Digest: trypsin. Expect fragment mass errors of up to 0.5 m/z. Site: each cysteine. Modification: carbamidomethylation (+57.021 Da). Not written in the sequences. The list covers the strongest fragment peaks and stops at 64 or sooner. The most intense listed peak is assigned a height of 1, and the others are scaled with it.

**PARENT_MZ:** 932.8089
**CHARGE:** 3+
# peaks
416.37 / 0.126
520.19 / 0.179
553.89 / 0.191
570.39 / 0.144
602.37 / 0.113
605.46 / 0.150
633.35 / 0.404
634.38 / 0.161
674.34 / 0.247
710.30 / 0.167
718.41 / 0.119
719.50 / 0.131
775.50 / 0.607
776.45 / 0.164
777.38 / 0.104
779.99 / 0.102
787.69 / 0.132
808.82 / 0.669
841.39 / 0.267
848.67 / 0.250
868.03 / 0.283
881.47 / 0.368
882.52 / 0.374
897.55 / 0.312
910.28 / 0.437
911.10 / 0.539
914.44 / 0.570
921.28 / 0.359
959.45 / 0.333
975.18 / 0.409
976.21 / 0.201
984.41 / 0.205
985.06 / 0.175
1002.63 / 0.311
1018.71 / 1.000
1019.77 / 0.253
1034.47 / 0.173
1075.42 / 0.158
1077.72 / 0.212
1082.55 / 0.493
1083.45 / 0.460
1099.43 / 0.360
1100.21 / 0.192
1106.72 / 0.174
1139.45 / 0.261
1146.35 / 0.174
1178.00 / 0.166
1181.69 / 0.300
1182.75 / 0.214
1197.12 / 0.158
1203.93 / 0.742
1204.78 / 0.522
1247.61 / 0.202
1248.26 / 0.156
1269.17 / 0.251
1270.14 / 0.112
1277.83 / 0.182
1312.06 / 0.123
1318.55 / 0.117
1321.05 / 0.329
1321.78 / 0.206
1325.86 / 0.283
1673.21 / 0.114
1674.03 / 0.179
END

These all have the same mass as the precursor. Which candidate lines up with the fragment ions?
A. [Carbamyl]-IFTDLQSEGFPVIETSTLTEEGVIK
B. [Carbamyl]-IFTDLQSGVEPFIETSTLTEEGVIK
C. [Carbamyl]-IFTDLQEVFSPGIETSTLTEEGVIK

The answer is A. The counts of b and y ions that match are 18 for A, 14 for B and 13 for C.

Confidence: strong
Peaks accounted for: y19²⁺ at 1018.71; y15²⁺ at 808.82; y7 at 775.50; y20²⁺ at 1082.55; y17²⁺ at 910.28; y18²⁺ at 975.18; b5 at 633.35; b8-H2O at 959.45; y24²⁺ at 1321.05; b18-H2O²⁺ at 1002.63; b10 at 1181.69; b24²⁺ at 1325.86; y21²⁺ at 1139.45; b23²⁺ at 1269.17; b7 at 848.67; y6 at 674.34; b10 M+1 at 1182.75; y23²⁺ at 1247.61; b4 at 520.19; b9 at 1034.47; y13²⁺ at 710.30; y7 M+1 at 776.45; b5 M+1 at 634.38; a5 at 605.46; y4 at 416.37